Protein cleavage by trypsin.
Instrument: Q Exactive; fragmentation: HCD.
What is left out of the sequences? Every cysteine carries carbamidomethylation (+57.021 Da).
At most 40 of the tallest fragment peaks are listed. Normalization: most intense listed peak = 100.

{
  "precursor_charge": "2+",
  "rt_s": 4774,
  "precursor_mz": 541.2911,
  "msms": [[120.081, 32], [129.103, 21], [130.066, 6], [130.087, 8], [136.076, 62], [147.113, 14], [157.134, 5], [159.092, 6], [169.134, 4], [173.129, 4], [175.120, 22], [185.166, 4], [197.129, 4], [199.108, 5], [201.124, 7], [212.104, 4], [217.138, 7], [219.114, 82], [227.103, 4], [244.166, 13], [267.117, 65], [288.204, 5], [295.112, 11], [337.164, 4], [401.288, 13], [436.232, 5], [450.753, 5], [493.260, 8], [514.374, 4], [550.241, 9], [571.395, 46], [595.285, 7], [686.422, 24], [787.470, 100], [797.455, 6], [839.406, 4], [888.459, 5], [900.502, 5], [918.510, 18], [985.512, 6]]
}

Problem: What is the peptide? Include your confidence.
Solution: YMTDGILLR (firm, 99%)

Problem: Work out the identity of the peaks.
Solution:
ion	m/z
Y immonium	136.076
y1	175.120
a2	267.117
y2	288.204
b2	295.112
y3	401.288
y8-H2O^2	450.753
y4	514.374
y5	571.395
y6	686.422
y7	787.470
y8-H2O	900.502
y8	918.510

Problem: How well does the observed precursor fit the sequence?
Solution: Computed m/z 541.2892, giving +3.6 ppm error.

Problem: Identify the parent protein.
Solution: Pre-mRNA-splicing factor ATP-dependent RNA helicase PRP16 (DHX38, Q92620), residues 627 to 635.

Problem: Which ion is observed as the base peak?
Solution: m/z 787.470 is assigned as y7, that is, the last 7 residues (TDGILLR), charge 1+.